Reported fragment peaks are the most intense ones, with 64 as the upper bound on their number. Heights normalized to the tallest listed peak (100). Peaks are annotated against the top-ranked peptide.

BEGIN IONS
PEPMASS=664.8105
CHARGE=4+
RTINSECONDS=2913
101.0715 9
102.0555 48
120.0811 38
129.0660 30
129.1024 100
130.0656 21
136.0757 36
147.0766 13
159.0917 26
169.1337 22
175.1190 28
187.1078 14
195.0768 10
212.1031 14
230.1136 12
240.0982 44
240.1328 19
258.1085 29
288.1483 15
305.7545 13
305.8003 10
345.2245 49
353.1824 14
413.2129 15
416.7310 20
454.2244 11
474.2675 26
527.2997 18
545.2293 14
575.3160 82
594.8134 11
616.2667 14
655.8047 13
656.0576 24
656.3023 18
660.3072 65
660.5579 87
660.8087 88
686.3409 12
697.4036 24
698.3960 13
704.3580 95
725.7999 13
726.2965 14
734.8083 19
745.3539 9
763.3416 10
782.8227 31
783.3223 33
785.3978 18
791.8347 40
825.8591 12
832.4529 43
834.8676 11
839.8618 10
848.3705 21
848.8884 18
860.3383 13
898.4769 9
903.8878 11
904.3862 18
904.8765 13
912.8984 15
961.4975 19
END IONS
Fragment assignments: 175.1190 (y1 +R) | 345.2245 (y3 +GL) | 474.2675 (y4 +E) | 575.3160 (y5 +T) | 704.3580 (y6 +E) | 832.4529 (y7 +K) | 416.7310 (y7^2) | 961.4975 (y8 +E) | 594.8134 (y10^2 +NL) | 258.1085 (b2 +EQ) | 686.3409 (y6-18) | 240.0982 (b2-18) | 353.1824 (b3-18) | 102.0555 (a1) | 230.1136 (a2) | 660.3072 (prec-18^4) | 660.5579 (prec-17^4) | 101.0715 (immonium Q) | 120.0811 (immonium F) | 159.0917 (immonium W) | 660.8087 (prec-17^4 13C)
Interpretation: EQLGPVTQEFWDNLEKETEGLR + a calcium ion in place of two protons (+37.947 Da) (site open)
ID confidence: 40%

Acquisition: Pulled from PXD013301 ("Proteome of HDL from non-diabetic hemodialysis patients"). The sample originates from Homo sapiens. Sample details: material: HDL from plasma; clinical group: healthy control (potential kidney donor). The protease here was trypsin. The data come from Q Exactive.